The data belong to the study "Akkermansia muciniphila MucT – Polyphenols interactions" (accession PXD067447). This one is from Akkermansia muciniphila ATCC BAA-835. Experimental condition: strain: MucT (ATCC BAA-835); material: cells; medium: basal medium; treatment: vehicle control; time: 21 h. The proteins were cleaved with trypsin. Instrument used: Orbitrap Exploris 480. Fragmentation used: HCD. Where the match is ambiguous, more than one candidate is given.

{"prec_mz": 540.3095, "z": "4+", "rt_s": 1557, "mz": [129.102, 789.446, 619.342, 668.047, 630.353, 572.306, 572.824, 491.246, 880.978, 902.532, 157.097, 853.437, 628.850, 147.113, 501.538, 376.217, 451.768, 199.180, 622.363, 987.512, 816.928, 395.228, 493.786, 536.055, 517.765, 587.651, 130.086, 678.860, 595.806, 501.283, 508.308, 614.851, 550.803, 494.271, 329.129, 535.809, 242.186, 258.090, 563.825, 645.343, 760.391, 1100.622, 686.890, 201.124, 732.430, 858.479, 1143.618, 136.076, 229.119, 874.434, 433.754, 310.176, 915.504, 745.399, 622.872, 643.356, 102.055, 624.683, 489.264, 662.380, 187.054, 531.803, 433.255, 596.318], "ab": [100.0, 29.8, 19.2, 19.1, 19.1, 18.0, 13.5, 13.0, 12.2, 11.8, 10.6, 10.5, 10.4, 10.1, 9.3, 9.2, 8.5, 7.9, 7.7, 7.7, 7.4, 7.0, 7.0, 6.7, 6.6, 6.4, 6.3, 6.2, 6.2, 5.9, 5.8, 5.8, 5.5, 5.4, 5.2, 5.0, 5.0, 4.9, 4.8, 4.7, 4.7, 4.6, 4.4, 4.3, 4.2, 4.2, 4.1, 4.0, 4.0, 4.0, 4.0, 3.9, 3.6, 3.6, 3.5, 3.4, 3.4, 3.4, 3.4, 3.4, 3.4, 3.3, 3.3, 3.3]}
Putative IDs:
#1 GVIKKMEEVEIIGIKDTQK	0.99
Calculated monoisotopic mass: 2157.2079 Da
Intensity explained: 73%
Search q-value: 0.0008
Protein match: Elongation factor Tu (tuf, B2UQY9)
Position in protein: 235-253
Species: Akkermansia muciniphila
Precursor neutral mass: 2157.209 Da
Interpreted peaks: immonium E 102.06 | a2 129.10 | y1-NH3 130.09 | y1 147.11 | b2 157.10 | internal EV-CO 201.12 | internal EV 229.12 | a3 242.19 | y5^2 310.18 | y3 376.22 | y7^2 395.23 | y8^2 451.77 | y4 491.25 | y13^3 501.28 | y9^2 508.31 | p-H2O^4 535.81 | p-NH3^4 536.06 | y10-H2O^2 563.83 | b10^2 572.31 | y10^2 572.82 | y15^3 587.65 | y5 619.34 | y11^2 622.36 | b11^2 628.85 | y16^3 630.35 | y17^3 668.05 | y12^2 686.89 | y6 732.43 | y7 789.45 | y14^2 816.93 | y15^2 880.98 | y8 902.53 | b8 915.50 | b10 1143.62